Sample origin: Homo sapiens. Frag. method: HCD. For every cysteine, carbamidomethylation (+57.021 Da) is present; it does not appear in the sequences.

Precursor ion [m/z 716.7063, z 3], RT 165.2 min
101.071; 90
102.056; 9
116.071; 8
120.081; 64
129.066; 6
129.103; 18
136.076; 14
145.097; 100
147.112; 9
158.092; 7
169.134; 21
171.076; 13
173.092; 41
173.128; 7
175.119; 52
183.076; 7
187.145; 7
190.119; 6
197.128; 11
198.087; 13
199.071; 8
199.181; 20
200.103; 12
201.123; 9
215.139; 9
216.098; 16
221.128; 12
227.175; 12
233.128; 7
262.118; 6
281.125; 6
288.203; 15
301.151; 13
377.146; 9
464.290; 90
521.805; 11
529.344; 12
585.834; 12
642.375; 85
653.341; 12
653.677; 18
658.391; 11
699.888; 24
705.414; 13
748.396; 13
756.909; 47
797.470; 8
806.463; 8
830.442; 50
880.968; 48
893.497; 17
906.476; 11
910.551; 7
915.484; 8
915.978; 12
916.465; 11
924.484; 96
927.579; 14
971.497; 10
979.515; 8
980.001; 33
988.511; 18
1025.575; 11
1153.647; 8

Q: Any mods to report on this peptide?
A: No, none.

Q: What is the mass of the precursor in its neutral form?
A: Take the m/z, subtract 1.00728, multiply what remains by 3, and you get 2147.097 Da.

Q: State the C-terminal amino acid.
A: Arginine, symbol R.

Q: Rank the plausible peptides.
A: TAQSTFNDLQDLREQILR (99%)

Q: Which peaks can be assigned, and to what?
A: a2 145.097, y15^2+ 924.484, imm. Q 101.071, y7^2+ 464.290, y10^2+ 642.375, imm. F 120.081, y1 175.119, y13^2+ 830.442, y14^2+ 880.968, y12^2+ 756.909, b2 173.092, y16-NH3^2+ 980.001, y11^2+ 699.888, int IL-CO 199.181, y16^2+ 988.511, int QS 216.098, y2 288.203, y7 927.579, int QS-H2O 198.087, y12-NH3^2+ 748.396, b3 301.151, y4 529.344, y9^2+ 585.834, int AQ 200.103, int IL 227.175, y15-NH3^2+ 915.978, y5 658.391, y8-NH3 1025.575, y8^2+ 521.805, int FND 377.146, imm. E 102.056, y16-H2O^2+ 979.515, y15-H2O^2+ 915.484, y6-NH3 797.470, y1-NH3 158.092, y7-NH3 910.551, int FN 262.118